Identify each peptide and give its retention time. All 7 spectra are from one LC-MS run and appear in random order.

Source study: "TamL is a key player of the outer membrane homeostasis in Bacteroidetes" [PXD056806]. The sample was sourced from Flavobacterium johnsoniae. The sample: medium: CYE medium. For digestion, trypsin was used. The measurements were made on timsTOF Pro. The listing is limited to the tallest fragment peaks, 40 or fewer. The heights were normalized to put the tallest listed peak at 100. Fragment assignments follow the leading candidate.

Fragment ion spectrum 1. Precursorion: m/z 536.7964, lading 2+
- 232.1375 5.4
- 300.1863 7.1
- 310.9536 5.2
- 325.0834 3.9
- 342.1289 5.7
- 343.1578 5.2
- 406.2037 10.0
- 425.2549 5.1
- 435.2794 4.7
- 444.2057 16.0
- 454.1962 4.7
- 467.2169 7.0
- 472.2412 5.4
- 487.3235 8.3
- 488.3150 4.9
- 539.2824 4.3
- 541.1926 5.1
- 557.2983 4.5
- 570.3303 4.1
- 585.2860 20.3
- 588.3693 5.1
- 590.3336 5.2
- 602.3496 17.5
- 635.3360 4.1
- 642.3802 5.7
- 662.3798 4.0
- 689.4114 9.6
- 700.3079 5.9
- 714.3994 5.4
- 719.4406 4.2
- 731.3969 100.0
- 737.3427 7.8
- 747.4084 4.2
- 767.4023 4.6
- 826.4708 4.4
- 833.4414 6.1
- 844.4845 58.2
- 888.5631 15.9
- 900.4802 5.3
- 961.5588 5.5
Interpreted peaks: 731.3969 (y6), 844.4845 (y7), 602.3496 (y5), 487.3235 (y4), 700.3079 (b6), 826.4708 (y7-H2O)
ID: EVIEDNLLK
Confidence: good, 95%
Retention time: 50.8 min

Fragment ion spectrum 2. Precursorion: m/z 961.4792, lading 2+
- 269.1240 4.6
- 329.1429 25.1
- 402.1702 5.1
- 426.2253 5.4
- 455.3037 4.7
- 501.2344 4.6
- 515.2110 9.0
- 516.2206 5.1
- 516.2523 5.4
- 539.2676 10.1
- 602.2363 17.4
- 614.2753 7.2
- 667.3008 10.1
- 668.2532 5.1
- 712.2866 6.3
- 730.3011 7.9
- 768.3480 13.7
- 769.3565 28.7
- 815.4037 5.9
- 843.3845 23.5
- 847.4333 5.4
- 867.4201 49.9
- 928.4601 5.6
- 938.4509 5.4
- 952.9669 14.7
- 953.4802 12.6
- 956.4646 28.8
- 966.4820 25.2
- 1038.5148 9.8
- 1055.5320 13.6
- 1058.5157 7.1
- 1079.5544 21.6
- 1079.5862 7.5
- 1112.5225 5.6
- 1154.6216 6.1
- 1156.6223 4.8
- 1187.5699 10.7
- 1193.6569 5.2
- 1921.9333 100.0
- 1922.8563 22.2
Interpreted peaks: 1921.9333 (precursor), 867.4201 (y8), 956.4646 (b9), 966.4820 (y9), 329.1429 (b3), 843.3845 (b8), 602.2363 (b6), 952.9669 (precursor-NH3²⁺), 768.3480 (y7), 1055.5320 (b10), 667.3008 (y6), 1038.5148 (b10-NH3), 515.2110 (b5), 730.3011 (b7), 1079.5862 (y10), 712.2866 (b7-H2O), 1154.6216 (b11), 938.4509 (b9-H2O)
ID: NDVADSQILVVTENGYGK
Confidence: firm, 99%
Retention time: 61.6 min

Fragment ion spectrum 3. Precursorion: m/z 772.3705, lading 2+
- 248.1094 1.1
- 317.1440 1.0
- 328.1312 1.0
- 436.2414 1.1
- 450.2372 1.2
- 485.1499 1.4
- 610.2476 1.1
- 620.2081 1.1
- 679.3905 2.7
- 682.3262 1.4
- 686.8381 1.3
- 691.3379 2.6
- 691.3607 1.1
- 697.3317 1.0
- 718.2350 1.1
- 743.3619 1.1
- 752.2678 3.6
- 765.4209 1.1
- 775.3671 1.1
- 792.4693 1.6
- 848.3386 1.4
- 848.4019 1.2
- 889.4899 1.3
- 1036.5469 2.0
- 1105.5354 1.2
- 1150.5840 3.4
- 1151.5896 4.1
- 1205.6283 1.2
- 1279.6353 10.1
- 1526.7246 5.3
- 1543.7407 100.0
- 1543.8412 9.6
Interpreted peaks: 1543.7407 (precursor), 1279.6353 (y11), 1151.5896 (y10+i), 752.2678 (b6), 1150.5840 (y10), 679.3905 (y6), 1036.5469 (y9), 792.4693 (y7), 682.3262 (y12-NH3²⁺), 848.3386 (b7-NH3), 889.4899 (y8-H2O), 450.2372 (y4), 620.2081 (b5-NH3)
ID: YTENEDIKTFAGR
Confidence: firm, 99%
Retention time: 31.2 min

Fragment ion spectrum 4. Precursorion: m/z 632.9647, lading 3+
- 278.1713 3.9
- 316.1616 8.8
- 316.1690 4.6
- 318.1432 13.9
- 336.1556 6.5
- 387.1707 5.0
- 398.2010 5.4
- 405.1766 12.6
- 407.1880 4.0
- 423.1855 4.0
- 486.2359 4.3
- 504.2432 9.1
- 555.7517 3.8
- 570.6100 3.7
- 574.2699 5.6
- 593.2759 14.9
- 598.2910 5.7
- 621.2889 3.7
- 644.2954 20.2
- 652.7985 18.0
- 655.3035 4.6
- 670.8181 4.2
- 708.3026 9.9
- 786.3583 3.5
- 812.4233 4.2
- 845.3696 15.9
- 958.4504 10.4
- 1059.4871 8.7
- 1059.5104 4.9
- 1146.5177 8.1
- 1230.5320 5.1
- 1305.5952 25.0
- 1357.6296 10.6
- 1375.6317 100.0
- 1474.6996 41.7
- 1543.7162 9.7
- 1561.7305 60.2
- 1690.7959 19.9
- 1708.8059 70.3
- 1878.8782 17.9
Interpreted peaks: 1375.6317 (y12), 1708.8059 (y15), 1561.7305 (y14), 1474.6996 (y13), 644.2954 (y11-NH3²⁺), 1690.7959 (y15-H2O), 652.7985 (b13²⁺), 845.3696 (y6), 593.2759 (y4), 318.1432 (b3-H2O), 405.1766 (b4-H2O), 1357.6296 (y12-H2O), 958.4504 (y7), 708.3026 (y5), 1543.7162 (y14-H2O), 504.2432 (b5-H2O), 1059.4871 (y8), 1146.5177 (y9), 336.1556 (b3), 1230.5320 (y10-NH3), 423.1855 (b4), 407.1880 (y3)
ID: STFSVAGTSTLHDWEMK
Confidence: firm, 99%
Retention time: 62.5 min

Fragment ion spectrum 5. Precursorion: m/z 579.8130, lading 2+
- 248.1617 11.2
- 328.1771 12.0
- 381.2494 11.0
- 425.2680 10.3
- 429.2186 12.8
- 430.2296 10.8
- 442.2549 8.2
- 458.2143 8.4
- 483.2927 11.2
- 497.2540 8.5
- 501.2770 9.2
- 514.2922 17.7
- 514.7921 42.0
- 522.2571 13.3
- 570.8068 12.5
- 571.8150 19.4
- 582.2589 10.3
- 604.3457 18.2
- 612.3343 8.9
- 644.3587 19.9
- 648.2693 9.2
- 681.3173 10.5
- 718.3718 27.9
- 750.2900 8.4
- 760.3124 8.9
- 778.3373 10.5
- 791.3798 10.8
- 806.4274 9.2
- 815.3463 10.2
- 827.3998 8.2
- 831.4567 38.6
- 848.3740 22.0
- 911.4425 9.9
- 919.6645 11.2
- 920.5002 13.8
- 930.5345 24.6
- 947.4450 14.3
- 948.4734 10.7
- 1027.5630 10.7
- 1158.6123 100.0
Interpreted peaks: 1158.6123 (precursor), 831.4567 (y8), 718.3718 (y7), 930.5345 (y9), 514.2922 (y10²⁺), 570.8068 (precursor-H2O²⁺), 248.1617 (y2), 430.2296 (y4-H2O), 1027.5630 (y10)
ID: MPVLNGVEATK
Confidence: firm, 99%
Retention time: 45.2 min

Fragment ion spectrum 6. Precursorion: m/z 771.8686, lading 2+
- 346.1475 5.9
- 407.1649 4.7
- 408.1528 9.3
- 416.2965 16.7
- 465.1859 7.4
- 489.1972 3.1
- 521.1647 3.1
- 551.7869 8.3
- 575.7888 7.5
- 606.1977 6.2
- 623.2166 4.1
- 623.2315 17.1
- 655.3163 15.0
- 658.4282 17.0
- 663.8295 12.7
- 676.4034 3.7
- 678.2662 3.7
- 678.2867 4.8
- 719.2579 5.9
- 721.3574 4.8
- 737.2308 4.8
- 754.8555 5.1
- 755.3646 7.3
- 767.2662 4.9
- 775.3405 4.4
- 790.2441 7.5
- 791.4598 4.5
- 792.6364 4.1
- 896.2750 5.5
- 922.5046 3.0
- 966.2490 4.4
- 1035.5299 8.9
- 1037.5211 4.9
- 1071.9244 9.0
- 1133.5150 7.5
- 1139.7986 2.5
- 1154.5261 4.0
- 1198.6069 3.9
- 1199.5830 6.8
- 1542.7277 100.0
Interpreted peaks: 1542.7277 (precursor), 623.2315 (b5), 658.4282 (y5), 416.2965 (y3), 655.3163 (y10-NH3²⁺), 663.8295 (y10²⁺), 1035.5299 (y8), 606.1977 (b5-NH3), 721.3574 (y11²⁺), 737.2308 (b6-NH3), 1198.6069 (y9)
ID: TDQYDMMEIIKR
Confidence: firm, 99%
Retention time: 59.6 min

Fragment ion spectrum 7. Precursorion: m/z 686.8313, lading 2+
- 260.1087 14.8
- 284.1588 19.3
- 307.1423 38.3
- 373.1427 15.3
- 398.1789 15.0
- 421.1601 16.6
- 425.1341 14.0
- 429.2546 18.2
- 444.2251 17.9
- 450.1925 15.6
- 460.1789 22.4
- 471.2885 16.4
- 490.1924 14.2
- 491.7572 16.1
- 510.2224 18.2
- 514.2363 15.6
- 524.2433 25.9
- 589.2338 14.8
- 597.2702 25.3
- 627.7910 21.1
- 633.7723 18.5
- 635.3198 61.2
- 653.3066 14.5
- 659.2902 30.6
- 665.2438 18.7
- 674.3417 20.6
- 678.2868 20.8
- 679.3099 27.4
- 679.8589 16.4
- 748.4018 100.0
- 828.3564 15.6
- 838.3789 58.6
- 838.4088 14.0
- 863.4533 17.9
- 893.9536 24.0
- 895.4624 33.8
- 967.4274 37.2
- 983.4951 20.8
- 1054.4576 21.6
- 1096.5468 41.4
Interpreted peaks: 748.4018 (y6), 635.3198 (y5), 1096.5468 (y9), 307.1423 (y2), 895.4624 (y7), 460.1789 (b4-H2O), 491.7572 (y8²⁺)
ID: EFNSFLSQIC(cam)K
Confidence: firm, 99%
Retention time: 69.8 min